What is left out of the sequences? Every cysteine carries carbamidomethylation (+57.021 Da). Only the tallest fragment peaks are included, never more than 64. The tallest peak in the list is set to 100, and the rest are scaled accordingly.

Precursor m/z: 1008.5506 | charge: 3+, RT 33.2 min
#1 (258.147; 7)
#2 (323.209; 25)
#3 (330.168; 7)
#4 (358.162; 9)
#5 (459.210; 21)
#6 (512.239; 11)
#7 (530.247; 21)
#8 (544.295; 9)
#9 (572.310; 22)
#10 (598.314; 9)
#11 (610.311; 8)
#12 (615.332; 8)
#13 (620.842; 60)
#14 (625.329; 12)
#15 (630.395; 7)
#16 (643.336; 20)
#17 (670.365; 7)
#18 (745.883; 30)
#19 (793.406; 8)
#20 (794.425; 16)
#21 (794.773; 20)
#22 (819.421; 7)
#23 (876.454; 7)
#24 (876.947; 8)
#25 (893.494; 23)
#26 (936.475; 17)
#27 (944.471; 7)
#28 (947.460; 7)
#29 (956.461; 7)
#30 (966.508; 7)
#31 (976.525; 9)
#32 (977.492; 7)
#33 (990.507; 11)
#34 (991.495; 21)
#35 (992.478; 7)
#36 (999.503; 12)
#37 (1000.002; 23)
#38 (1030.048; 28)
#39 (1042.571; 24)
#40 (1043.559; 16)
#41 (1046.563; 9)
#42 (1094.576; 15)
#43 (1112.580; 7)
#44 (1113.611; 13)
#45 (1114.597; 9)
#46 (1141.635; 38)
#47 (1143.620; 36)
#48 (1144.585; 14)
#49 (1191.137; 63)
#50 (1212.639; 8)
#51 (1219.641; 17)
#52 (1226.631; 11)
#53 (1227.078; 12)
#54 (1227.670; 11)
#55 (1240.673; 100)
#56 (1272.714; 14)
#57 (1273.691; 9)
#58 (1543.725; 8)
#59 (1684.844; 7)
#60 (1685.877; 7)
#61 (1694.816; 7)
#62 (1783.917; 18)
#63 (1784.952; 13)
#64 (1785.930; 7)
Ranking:
1. LTDELAPPKPPLPEGEVPPPRPPPPEEK (prob. 0.85)
2. anything else (prob. 0.15)
Calculated monoisotopic mass: 3022.6015 Da; Bonds covered: 10 of 27; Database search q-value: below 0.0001; Species: Homo sapiens; Residues whose order the peaks leave open: L1-D3, L5-A6, P7-K9, P10-L12, P13-E16, P20-R21, P22-K28
Explained peaks: y7 at 793.406; y9 at 1046.563; y10 at 1143.620; y10^2 at 572.310; y11 at 1240.673; y11^2 at 620.842; y12^2 at 670.365; y16^2 at 876.454; y19^2 at 1030.048; y22^2 at 1191.137; b3 at 330.168; b4 at 459.210; b6 at 643.336; b12 at 1272.714; b17 at 1783.917; y2-H2O at 258.147; b6-H2O at 625.329; b8-H2O at 819.421; b11-H2O at 1141.635; a6 at 615.332; int. PPK at 323.209; int. DEL at 358.162; int. PEGEV at 512.239; int. PPKPPL at 630.395

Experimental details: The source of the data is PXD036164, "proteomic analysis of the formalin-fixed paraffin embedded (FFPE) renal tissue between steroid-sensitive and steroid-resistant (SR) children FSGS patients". The specimen is from Homo sapiens. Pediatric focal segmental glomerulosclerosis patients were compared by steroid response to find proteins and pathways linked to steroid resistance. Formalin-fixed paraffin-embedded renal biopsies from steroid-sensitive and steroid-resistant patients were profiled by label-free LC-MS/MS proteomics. Sample conditions: material: kidney biopsy, formalin-fixed paraffin-embedded; clinical group: focal segmental glomerulosclerosis (children). Digest: trypsin. The fragmentation method was HCD, and the measurements were made on Q Exactive HF.